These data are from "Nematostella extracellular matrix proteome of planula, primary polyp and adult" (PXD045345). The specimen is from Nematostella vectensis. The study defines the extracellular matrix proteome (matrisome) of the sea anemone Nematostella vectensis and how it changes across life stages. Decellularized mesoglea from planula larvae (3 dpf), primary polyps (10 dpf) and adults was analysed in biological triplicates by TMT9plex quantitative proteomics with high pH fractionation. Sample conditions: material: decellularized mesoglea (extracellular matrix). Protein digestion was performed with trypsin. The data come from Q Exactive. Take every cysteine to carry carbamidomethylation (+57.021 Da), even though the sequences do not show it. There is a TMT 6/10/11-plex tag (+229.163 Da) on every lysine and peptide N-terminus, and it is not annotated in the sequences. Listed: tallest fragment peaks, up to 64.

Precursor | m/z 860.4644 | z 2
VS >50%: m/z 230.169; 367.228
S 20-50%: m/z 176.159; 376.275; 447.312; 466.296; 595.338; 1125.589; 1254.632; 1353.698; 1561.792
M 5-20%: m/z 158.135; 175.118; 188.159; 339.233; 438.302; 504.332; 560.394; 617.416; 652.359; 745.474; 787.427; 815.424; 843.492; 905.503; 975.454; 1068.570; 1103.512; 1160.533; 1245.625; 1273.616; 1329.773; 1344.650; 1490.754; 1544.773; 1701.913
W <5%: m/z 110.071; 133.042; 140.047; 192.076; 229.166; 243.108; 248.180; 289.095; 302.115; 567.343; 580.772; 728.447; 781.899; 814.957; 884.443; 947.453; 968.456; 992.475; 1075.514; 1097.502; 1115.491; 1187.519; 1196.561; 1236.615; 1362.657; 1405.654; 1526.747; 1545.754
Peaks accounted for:
y1 376.275
y2 447.312
y3 560.394
y4 617.416
y5 745.474
y6 905.503
y7 1068.570
y8 1125.589
y9 1254.632
y10 1353.698
b1 367.228
b2 466.296
b3 595.338
b4 652.359
b5 815.424
b6 975.454
b7 1103.512
b8 1160.533
b8(2+) 580.772
b9 1273.616
b10 1344.650
y5-NH3 728.447
y9-H2O 1236.615
a1 339.233
a2 438.302
a3 567.343
a5 787.427
a6 947.453
a7 1075.514
a9 1245.625
int. CQ 289.095
Imm-H 110.071
Imm-C(cam) 133.042
intact tag 230.169
Best hit: HVEGYCQGIAK (very strong)
PTMs: only the fixed ones | Cleavages seen: 10 of 10